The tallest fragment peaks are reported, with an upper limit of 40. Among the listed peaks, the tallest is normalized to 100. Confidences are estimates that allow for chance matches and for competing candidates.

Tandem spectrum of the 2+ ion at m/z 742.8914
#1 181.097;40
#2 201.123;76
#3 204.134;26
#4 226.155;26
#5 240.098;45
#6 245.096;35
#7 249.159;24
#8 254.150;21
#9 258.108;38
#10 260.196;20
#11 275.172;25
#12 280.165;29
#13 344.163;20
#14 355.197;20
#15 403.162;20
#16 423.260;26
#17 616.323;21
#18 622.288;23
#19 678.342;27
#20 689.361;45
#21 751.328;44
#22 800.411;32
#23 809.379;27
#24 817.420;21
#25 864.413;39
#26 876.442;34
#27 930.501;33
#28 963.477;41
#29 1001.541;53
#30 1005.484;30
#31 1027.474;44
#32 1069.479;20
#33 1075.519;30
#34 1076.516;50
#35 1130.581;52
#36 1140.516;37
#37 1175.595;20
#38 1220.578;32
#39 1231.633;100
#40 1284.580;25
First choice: GPVTEALQHEYLK
Assignment confidence: confident, 99%
Mods: none | Elemental formula: C67H105N17O21 | Calculated monoisotopic mass: 1483.7671 Da | Error: +0.8 ppm | Share of listed intensity explained: 32% | Source protein: Branched-chain-amino-acid aminotransferase (ilvE, Q8KC21) | Neutral mass: 1483.768 Da | Order not fixed by the main ion series: G1-V3, H9-E10, L12-K13
Annotation: 1231.63 y10+, 1001.54 y8+, 1130.58 y9+, 689.36 y5+, 930.50 y7+, 423.26 y3+, 226.16 a3+, 817.42 y6+, 616.32 y10++, 254.15 b3+, 355.20 b4+, 260.20 y2+
Likely also present: TVEQYIEM[Oxidation]EAAGK/2 at m/z 742.85, with 201.12 b2+, 204.13 y2+, 275.17 y3+, 622.29 y6+, 751.33 y7+, 864.41 y8+, 1027.47 y9+, 1284.58 y11+

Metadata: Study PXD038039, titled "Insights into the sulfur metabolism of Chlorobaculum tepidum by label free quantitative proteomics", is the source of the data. Sample species: Chlorobaculum tepidum TLS. Sample conditions: material: whole cell lysate; time: 40 hours post incubation. The proteins were cleaved with trypsin. The method of fragmentation was HCD.